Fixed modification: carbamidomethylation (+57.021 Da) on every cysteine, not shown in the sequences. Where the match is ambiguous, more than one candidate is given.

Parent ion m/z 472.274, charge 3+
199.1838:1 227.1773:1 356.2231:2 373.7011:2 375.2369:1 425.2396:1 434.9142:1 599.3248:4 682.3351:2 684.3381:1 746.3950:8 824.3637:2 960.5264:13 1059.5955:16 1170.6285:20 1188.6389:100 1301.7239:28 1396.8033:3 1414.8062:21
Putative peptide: LIEVK[hydroxyisobutyryl]FSHLSR, 90%
Formula: C65H107N17O18 | Matched intensity: 94% | Backbone bonds with an ion: 7 of 10 | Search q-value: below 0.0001 | Species: Mus musculus | Measured neutral mass: 1413.800 Da | Order not fixed by the main ion series: S7-H8, L9-R11
Matched peaks:
mz,ion
375.2369,y3
599.3248,y5
746.3950,y6
373.7011,y6²⁺
960.5264,y7
1059.5955,y8
1188.6389,y9
1301.7239,y10
227.1773,b2
1170.6285,y9-H2O
1414.8062,p

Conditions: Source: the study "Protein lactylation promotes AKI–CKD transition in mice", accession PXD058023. Source species: Mus musculus. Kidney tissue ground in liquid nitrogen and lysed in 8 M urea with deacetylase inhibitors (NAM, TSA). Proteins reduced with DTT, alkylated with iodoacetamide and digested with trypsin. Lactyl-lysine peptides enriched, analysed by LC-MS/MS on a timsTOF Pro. Conditions of this sample: material: kidney. Enzyme used for proteolysis: trypsin. Source instrument: timsTOF Pro. Charge deconvolution was applied to those fragments whose charge was readable.